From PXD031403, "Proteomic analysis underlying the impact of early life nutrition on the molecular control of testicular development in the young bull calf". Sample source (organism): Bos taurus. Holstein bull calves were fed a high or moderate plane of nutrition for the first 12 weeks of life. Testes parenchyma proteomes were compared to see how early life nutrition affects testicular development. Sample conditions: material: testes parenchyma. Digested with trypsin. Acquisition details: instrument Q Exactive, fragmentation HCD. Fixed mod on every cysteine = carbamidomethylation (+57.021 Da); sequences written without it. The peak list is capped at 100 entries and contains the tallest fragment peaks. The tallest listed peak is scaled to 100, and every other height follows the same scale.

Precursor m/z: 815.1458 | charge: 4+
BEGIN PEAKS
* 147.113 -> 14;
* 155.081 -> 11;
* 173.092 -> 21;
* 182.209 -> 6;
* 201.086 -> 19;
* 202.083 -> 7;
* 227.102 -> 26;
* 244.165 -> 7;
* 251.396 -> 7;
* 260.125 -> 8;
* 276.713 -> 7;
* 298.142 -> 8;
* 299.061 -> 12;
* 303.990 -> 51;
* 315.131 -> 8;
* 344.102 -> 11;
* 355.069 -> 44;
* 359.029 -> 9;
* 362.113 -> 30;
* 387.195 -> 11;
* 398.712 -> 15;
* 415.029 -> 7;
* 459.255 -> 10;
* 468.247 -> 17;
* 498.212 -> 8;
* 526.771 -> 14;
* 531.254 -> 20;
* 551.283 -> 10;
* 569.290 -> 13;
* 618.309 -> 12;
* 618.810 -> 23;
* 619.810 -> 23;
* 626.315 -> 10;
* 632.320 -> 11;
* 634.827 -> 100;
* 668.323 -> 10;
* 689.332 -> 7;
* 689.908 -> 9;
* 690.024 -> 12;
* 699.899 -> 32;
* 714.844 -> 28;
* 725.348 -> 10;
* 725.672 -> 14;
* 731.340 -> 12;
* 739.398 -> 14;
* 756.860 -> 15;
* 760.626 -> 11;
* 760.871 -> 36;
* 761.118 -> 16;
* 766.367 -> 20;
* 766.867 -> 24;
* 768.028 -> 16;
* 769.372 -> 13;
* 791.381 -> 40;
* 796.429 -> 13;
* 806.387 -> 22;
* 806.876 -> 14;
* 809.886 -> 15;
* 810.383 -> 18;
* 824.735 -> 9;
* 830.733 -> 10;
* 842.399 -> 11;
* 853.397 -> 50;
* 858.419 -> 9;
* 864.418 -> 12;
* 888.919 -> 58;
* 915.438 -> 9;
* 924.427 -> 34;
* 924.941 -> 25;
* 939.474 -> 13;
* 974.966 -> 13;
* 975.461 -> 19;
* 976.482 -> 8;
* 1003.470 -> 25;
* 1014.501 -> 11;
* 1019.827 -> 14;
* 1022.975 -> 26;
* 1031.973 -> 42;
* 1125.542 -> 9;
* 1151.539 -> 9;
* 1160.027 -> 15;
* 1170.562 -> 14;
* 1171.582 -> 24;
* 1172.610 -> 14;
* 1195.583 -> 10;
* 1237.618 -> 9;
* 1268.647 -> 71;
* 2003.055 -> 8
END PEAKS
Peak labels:
y1 +K	147.113
y7	791.381
y14++	766.367
y15++ +S	809.886
y16++ +S	853.397
y17++ +A	888.919
y18++ +A	924.427
y19++ +T	974.966
y20++ +G	1003.470
y21++ +G	1031.973
y24++ +GAQ	1160.027
y32+++	1019.827
b2 +AE	201.086
b3 +P	298.142
b5 +EA	498.212
b7 +GL	668.323
b8 +T	769.372
b10 +GL	939.474
b13 +GAQ	1195.583
y7-H2O++	387.195
y18-H2O++	915.438
y21-H2O++	1022.975
y24-NH3++	1151.539
a2	173.092
int PEAGL	468.247
int PEAGLT	569.290
y14++ isotope	766.867
y15++ isotope	810.383
y19++ isotope	975.461
Proposed peptide: AEPEAGLTGLGAQGGTAASSPLSGRDDPGSHHEK
Match confidence: 90%
Modified residues: none | Chemical formula: C134H213N43O52 | Precursor mass error: +6.0 ppm | Matched intensity: 36% | Backbone bonds with an ion: 16 of 33 | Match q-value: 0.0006